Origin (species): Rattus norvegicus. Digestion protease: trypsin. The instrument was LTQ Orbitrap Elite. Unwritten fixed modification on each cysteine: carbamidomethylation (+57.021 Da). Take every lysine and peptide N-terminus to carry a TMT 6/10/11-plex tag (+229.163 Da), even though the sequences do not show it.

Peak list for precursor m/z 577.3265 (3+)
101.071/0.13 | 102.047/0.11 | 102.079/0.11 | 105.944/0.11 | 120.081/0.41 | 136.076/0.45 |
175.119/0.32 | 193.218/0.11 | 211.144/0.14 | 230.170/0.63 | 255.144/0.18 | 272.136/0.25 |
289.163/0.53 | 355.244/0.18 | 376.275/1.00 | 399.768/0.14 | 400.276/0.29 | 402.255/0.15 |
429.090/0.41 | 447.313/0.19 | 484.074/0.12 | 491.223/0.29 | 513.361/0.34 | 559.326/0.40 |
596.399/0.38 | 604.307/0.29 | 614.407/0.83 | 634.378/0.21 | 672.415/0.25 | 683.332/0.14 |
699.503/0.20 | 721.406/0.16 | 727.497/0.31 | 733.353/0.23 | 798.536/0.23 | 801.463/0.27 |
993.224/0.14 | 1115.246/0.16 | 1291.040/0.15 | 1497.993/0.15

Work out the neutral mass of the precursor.
1728.958 Da [(m/z − 1.00728) × 3].

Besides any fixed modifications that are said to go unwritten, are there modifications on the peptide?
None to report.

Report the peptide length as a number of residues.
Peptide length = 14 residues.

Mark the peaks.
175.119 y1 +R, 289.163 y2 +N, 491.223 y4 +SD, 604.307 y5 +L, 733.353 y6 +E, 400.276 b2 +GL, 513.361 b3 +I, 614.407 b4 +T, 727.497 b5 +I, 798.536 b6 +A, 272.136 y2-NH3, 596.399 b4-H2O, 699.503 a5, 101.071 imm Q, 230.170 whole tag

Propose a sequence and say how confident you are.
GLITIAAQELSDNR, 0.99

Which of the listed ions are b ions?
b2, b3, b4, b5 and b6.

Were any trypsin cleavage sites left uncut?
None.

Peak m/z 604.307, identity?
The m/z 604.307 peak is y5, meaning the last 5 residues (LSDNR), charge 1+.

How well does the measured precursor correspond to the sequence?
Calculation gives m/z 577.3264, hence an error of +0.2 ppm.